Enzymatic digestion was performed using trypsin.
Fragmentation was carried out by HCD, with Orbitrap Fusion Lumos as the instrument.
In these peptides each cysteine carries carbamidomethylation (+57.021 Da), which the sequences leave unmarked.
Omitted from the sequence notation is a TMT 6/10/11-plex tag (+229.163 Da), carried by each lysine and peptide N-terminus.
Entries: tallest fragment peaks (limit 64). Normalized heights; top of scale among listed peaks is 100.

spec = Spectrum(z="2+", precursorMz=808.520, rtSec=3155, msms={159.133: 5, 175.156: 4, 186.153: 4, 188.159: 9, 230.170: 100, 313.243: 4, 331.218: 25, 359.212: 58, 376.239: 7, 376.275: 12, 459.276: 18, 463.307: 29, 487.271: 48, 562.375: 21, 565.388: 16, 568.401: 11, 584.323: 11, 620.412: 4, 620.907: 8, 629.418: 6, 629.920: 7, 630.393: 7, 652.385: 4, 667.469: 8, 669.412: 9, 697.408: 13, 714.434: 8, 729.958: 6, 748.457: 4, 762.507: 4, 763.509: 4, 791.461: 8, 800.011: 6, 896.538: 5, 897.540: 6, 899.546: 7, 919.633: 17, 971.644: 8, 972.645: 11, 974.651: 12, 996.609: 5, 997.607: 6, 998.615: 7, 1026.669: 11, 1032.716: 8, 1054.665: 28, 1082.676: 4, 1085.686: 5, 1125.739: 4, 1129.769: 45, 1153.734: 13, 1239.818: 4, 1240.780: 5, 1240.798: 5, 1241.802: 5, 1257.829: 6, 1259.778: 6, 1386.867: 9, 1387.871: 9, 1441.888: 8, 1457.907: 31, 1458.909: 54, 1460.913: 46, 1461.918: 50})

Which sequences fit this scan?
EQPLKVSK, probability 0.99

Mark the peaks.
230.170 cleaved tag | 331.218 a1 | 359.212 b1 | 376.275 y1 | 459.276 a2 | 463.307 y2 | 487.271 b2 | 562.375 y3 | 565.388 y6++ | 568.401 internal PLK | 584.323 b3 | 620.412 y7-H2O++ | 629.418 y7++ | 629.920 y7++ isotope | 667.469 internal PLKV | 669.412 a4 | 697.408 b4 | 800.011 parent-NH3++ | 919.633 y4 | 1026.669 a5 | 1032.716 y5 | 1054.665 b5 | 1125.739 a6 | 1129.769 y6 | 1153.734 b6 | 1239.818 y7-H2O | 1240.798 y7-NH3 | 1241.802 y7-NH3 isotope | 1257.829 y7

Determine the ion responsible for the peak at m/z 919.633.
Peak m/z 919.633 -> y4: the last 4 residues (KVSK), charge 1+.

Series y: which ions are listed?
y1, y2, y3, y4, y5, y6 and y7.

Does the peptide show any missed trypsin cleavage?
After K5; 1 in total.